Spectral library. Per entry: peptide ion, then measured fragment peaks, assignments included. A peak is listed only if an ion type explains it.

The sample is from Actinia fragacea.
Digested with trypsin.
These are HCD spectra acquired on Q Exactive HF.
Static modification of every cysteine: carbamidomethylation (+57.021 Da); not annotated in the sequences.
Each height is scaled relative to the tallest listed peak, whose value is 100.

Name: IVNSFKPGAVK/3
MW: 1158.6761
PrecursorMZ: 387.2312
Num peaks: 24
120.080 48 F immonium
129.102 99 y1-H2O
130.086 43 y1-NH3
147.112 57 y1
174.087 16 int(NS-CO)
185.164 100 a2
202.081 16 int(NS)
213.159 21 b2
214.118 16 int(VN)
226.117 22 int(PGA)
246.180 13 y2
325.185 23 int(PGAV)
349.149 11 int(NSF)
354.211 9 int(KPGA)
374.238 10 y4
417.245 23 y8²⁺
465.754 11 y9-NH3²⁺
471.290 98 y5
474.267 35 y9²⁺
523.800 13 y10²⁺
599.385 26 y6
746.452 21 y7
833.483 23 y8
947.526 9 y9
ID confidence: firm, 99%

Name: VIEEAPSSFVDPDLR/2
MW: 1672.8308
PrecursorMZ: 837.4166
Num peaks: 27
120.080 4 F immonium
185.092 4 int(PS)
185.164 26 a2
213.159 22 b2
243.133 8 int(IE)
259.092 10 int(EE)
288.202 38 y2
312.118 5 int(EEA-H2O)
330.128 18 int(EEA)
342.200 13 b3
372.174 5 int(IEE)
443.210 9 int(IEEA)
443.245 5 a4
471.242 9 b4
500.280 59 y4
514.284 4 a5
542.278 6 b5
566.783 9 y10²⁺
615.307 6 y5
633.282 4 int(PSSFVD)
714.373 7 y6
861.443 7 y7
1035.502 10 y9
1132.559 100 y10
1203.595 11 y11
1332.636 9 y12
1461.670 7 y13
ID confidence: firm, 99%